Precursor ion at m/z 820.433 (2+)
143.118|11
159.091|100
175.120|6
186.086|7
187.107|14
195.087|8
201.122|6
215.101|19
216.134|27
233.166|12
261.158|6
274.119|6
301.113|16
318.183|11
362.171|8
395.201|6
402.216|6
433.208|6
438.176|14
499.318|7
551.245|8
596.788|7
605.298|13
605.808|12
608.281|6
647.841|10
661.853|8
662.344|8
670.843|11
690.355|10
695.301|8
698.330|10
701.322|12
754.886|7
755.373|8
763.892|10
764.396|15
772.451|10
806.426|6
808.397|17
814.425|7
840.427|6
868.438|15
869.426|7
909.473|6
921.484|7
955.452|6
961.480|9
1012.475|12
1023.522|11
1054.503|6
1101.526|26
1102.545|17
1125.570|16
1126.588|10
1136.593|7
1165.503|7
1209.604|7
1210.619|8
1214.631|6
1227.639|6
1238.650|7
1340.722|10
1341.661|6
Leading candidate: not identified
Precursor neutral mass: 1638.851 Da

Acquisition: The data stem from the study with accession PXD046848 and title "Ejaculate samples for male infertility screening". Sample source (organism): Homo sapiens. Recorded for this sample: material: seminal plasma; clinical group: healthy normozoospermic fertile. Digestion: trypsin. Source instrument: Q Exactive HF.